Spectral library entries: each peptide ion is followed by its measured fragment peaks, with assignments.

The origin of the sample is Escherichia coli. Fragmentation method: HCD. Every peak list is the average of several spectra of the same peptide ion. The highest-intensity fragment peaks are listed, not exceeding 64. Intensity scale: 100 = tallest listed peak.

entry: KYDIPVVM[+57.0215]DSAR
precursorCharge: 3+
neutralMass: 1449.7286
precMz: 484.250
ms2:
  101.108: 8  # a1
  112.076: 3
  129.093: 5
  129.104: 100
  136.077: 19  # Imm-Y
  158.093: 3  # y1-NH3
  159.900: 3
  169.135: 34
  175.057: 3
  175.120: 14  # y1
  183.114: 5
  197.130: 27
  201.125: 35
  229.120: 3
  233.093: 3
  246.157: 9  # y2
  247.146: 15
  251.105: 10
  264.172: 3  # a2
  266.131: 7
  274.157: 4  # b2-H2O
  275.141: 4  # b2-NH3
  279.099: 44
  292.168: 4  # b2
  296.199: 4  # internal PVV
  298.148: 3
  315.666: 16
  326.174: 5  # internal DIP
  333.190: 35  # y3
  365.201: 4
  389.182: 4  # b3-H2O
  390.167: 8  # b3-NH3
  392.184: 6  # internal YDI
  399.731: 3
  407.194: 8  # b3
  413.179: 6
  413.727: 32
  431.193: 13  # y4-NH3
  448.218: 21  # y4
  458.202: 8
  470.237: 33
  475.262: 4
  492.284: 11  # a4
  502.267: 3  # b8++
  503.254: 22  # b4-NH3
  504.251: 5  # b4-NH3 M+1
  520.280: 57  # b4
  531.258: 20
  559.253: 24
  586.336: 5
  603.317: 4
  612.318: 5
  617.334: 7  # b5
  630.325: 85
  688.407: 4  # a6
  699.372: 6  # b6-NH3
  716.402: 14  # b6
  729.397: 27
  782.450: 4
  808.439: 4
  809.420: 6
  815.474: 4  # b7
  826.450: 88
  939.527: 5
Estimated confidence: near certain, 99%

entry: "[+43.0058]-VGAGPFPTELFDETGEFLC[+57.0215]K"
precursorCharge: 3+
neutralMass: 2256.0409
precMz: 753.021
ms2:
  102.055: 11  # Imm-E
  115.087: 78  # a1
  120.081: 70  # Imm-F
  127.087: 8  # internal GP-CO
  129.102: 7  # y1-H2O
  130.086: 9  # y1-NH3
  133.043: 6  # Imm-C(cam)
  143.081: 47  # b1
  147.113: 14  # y1
  155.081: 15  # internal GP
  157.097: 13
  159.076: 5  # internal TG
  171.112: 6  # internal PT-CO
  172.108: 4  # a2
  181.097: 6  # internal PT-H2O
  186.087: 5  # internal GAG
  187.071: 7  # internal GE
  199.107: 8  # internal PT
  200.103: 100  # b2
  217.133: 21  # internal PF-CO
  233.165: 6
  243.147: 6  # a3
  245.076: 9  # internal DE
  245.129: 9  # internal PF
  263.103: 9  # internal FD
  271.140: 30  # b3
  274.121: 6  # internal LC[+57.0215]
  274.153: 5
  285.154: 5
  288.119: 5  # internal ETG
  289.132: 7  # y2-H2O
  290.115: 6  # y2-NH3
  302.150: 8  # internal GPF
  307.143: 63  # y2
  310.139: 14  # internal PTE-H2O
  328.155: 31  # internal PTE
  334.140: 8  # internal GEF
  402.214: 14  # y3-H2O
  413.240: 5
  420.227: 21  # y3
  430.209: 13
  441.234: 17  # internal PTEL
  447.222: 4  # internal GEFL
  501.277: 5
  529.278: 6
  567.296: 28  # y4
  572.273: 5  # internal PFPTE
  588.300: 7  # internal PTELF
  685.343: 6
  696.334: 11  # y5
  703.327: 14  # internal PTELFD
  739.339: 6
  757.352: 7
  843.390: 6  # y14++
  852.429: 6
  854.406: 30  # y7
  856.422: 7
  870.428: 6
  965.439: 8
  983.448: 18  # y8
  1098.476: 31  # y9
  1245.547: 22  # y10
  1358.630: 7  # y11
  1685.775: 7  # y14
Estimated confidence: near certain, 99%

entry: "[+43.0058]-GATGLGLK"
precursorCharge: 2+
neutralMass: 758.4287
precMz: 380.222
ms2:
  56.051: 5
  70.066: 21
  72.082: 12
  73.041: 12  # a1
  74.061: 34  # Imm-T
  84.046: 20
  84.082: 30  # Imm-K-NH3
  86.098: 100  # Imm-L/I
  87.057: 8
  101.036: 88  # b1
  101.072: 53
  102.056: 9
  110.072: 9
  120.082: 17
  122.072: 6
  129.067: 36
  129.104: 52  # y1-H2O
  130.087: 33  # y1-NH3
  136.077: 10
  143.119: 8  # internal GL-CO
  144.078: 18  # a2
  145.099: 6  # internal AT-CO
  147.114: 61  # y1
  155.119: 10
  159.078: 7  # internal TG
  159.093: 18
  167.094: 9
  171.114: 7  # internal GL
  172.073: 40  # b2
  173.094: 6  # internal AT
  175.120: 8
  178.063: 8
  184.110: 7
  195.089: 14
  197.130: 12
  200.141: 7
  212.105: 5  # internal ATG-H2O
  221.129: 14
  227.115: 8
  228.136: 15  # internal GLG
  230.115: 7  # internal ATG
  232.142: 18
  244.167: 11  # y5++
  255.110: 7  # b3-H2O
  260.199: 10  # y2
  267.115: 8
  285.687: 6  # y6-H2O++
  295.106: 7
  311.174: 7
  312.133: 8  # b4-H2O
  313.225: 8
  317.220: 43  # y3
  321.206: 11  # y7-H2O++
  328.194: 5
  329.184: 10  # internal TGLG
  349.717: 23
  382.211: 6
  414.275: 8
  430.306: 23  # y4
  439.233: 5
  487.328: 68  # y5
  588.376: 52  # y6
  598.361: 8
  659.410: 8  # y7
Estimated confidence: near certain, 99%

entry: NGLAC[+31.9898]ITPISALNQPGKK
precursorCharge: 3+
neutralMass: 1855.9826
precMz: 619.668
ms2:
  134.993: 11
  136.076: 14
  144.077: 8  # a2
  147.113: 14  # y1
  157.133: 8
  159.113: 11
  165.015: 12
  166.965: 48
  172.072: 29  # b2
  183.113: 24
  183.149: 15
  201.123: 49
  211.144: 5
  215.139: 12
  216.098: 6
  226.119: 8
  229.118: 54
  229.153: 6
  232.939: 6
  236.052: 8
  240.133: 6
  246.181: 12
  249.160: 11
  264.047: 26
  268.129: 8  # b3-NH3
  277.155: 12
  278.099: 11
  283.177: 9  # internal PGK
  285.155: 27  # b3
  296.197: 6
  306.094: 6
  310.974: 8
  342.202: 9
  347.228: 32
  353.980: 23
  355.977: 6
  360.192: 6
  377.131: 9
  378.201: 6
  392.182: 11
  396.987: 8
  407.142: 9
  429.282: 29  # y4
  459.258: 13
  460.313: 33
  473.276: 7
  477.271: 6
  478.177: 7
  489.743: 6
  576.840: 16  # y11++
  588.299: 8
  604.293: 12
  623.376: 58
  627.364: 10  # y12++
  671.385: 11  # y6
  736.460: 100
  784.467: 9  # y7
  833.484: 8
  851.487: 98
  855.505: 8  # y8
  942.537: 35  # y9
  1055.629: 6  # y10
  1152.674: 39  # y11
  1253.722: 10  # y12
Estimated confidence: near certain, 99%